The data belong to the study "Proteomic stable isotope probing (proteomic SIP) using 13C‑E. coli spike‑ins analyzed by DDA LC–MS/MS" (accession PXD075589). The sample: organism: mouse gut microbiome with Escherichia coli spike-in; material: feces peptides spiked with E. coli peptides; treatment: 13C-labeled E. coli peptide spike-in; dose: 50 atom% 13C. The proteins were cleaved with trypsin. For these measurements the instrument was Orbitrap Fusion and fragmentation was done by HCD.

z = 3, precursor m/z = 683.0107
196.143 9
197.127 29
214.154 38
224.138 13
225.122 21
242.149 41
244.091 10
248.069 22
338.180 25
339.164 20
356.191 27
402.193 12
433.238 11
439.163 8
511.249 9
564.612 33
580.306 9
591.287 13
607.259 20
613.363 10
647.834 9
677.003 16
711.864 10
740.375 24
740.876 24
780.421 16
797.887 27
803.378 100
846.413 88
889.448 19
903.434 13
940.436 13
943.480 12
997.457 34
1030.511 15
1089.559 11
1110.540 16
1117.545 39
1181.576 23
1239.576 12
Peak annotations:
607.26 y6
803.38 y8 +PV
402.19 y8(2+)
940.44 y9 +H
997.46 y10 +G
1110.54 y11 +L
1181.58 y12 +A
591.29 y12(2+)
647.83 y13(2+) +I
711.86 y15(2+) +GA
740.38 y16(2+) +G
677.00 p-18(3+)
242.15 GAI internal
740.88 y16(2+)+i
Sequence: AVNPWGGAIALGHPVGC[Carbamidomethyl]SGAR
Match confidence: 0.90
Chemical formula: C89H139N29O25S
Error: -5.6 ppm
Share of listed intensity explained: 39%
Bonds covered: 9 of 20
Precursor neutral mass: 2046.010 Da